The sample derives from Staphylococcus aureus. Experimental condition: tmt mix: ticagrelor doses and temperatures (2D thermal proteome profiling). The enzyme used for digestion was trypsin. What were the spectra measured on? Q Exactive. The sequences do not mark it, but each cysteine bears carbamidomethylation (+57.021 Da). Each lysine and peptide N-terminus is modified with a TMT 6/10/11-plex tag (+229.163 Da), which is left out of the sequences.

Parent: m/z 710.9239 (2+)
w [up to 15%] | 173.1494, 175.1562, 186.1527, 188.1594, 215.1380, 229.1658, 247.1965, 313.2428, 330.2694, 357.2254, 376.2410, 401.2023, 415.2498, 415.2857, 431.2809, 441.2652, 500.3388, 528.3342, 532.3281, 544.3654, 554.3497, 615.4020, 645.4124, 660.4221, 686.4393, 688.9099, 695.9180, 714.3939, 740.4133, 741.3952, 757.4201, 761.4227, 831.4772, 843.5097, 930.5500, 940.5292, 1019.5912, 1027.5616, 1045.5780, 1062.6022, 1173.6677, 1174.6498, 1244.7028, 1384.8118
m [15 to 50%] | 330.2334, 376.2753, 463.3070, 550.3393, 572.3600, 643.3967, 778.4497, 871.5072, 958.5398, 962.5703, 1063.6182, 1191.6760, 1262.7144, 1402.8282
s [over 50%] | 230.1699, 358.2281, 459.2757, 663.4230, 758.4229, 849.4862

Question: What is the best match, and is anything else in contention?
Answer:
1. QTIADLSSK, probability 99%

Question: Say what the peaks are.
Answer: 758.42 (b5) | 230.17 (intact tag) | 663.42 (y4) | 358.23 (b1) | 849.49 (y6) | 459.28 (b2) | 1063.62 (y8) | 550.34 (y3) | 572.36 (b3) | 778.45 (y5) | 463.31 (y2) | 330.23 (a1) | 643.40 (b4) | 962.57 (y7) | 871.51 (b6) | 376.28 (y1) | 958.54 (b7) | 544.37 (a3) | 431.28 (a2) | 554.35 (b3-H2O) | 1045.58 (b8) | 441.27 (b2-H2O) | 1027.56 (b8-H2O) | 940.53 (b7-H2O) | 741.40 (b5-NH3) | 843.51 (a6) | 645.41 (y4-H2O) | 615.40 (a4) | 831.48 (y6-H2O) | 532.33 (y3-H2O) | 401.20 (TIAD internal) | 761.42 (y5-NH3) | 740.41 (b5-H2O) | 930.55 (a7) | 215.14 (TI internal)

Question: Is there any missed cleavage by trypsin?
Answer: Missed sites: 0.

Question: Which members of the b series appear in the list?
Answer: b1, b2, b3, b4, b5, b6, b7 and b8.

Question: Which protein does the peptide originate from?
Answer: Triosephosphate isomerase (tpiA, P68823), residues 194 to 202; the same sequence is also encoded elsewhere (other genes: 5).